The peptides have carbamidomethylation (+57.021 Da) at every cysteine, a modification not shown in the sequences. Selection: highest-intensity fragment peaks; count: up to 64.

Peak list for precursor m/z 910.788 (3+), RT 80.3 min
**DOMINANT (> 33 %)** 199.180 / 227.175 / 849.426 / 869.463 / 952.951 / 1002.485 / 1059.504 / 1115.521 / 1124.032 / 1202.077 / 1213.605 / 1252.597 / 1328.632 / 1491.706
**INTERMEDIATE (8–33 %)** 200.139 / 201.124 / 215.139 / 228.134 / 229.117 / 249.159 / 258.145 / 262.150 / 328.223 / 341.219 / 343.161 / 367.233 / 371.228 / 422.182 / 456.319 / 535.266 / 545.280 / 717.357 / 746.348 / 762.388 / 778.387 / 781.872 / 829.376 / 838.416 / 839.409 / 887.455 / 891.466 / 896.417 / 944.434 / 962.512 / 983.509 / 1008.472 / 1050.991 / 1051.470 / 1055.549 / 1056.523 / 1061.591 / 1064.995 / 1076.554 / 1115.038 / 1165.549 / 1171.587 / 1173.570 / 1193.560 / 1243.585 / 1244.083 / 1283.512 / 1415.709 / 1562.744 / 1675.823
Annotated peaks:
422.182,y3
535.266,y4
762.388,y6
849.426,y7
962.512,y8
1076.554,y9
1213.605,y10
1328.632,y11
1491.706,y12
746.348,y12^2
1562.744,y13
781.872,y13^2
1675.823,y14
838.416,y14^2
952.951,y16^2
1002.485,y17^2
1059.504,y18^2
1124.032,y19^2
1173.570,y20^2
1202.077,y21^2
1252.597,y22^2
227.175,b2
328.223,b3
1055.549,b10
944.434,y16-17^2
1050.991,y18-17^2
1115.521,y19-17^2
1193.560,y21-17^2
1243.585,y22-18^2
1244.083,y22-17^2
367.233,b4-18
199.180,a2
200.139,int NL-28
201.124,int LS
215.139,int LT
228.134,int NL
229.117,int VE
258.145,int TGV
341.219,int NIL
343.161,int VEN
371.228,int LTGV
Top hit: LLTGVENVNDLAYDHNLSNILSCR [0.99]
Chemical formula: C116H188N34O40S
Calculated monoisotopic mass: 2729.3443 Da
Source protein: Ubiquitin conjugation factor E4 B (100118546, A0A7M7H8F2)
Position in protein: 710-733
Species: Nasonia vitripennis
Measured neutral mass: 2729.342 Da

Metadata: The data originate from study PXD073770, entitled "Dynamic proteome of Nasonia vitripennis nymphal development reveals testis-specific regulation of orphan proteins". The sample is from Nasonia vitripennis. For digestion, trypsin was used. Instrument = Q Exactive HF.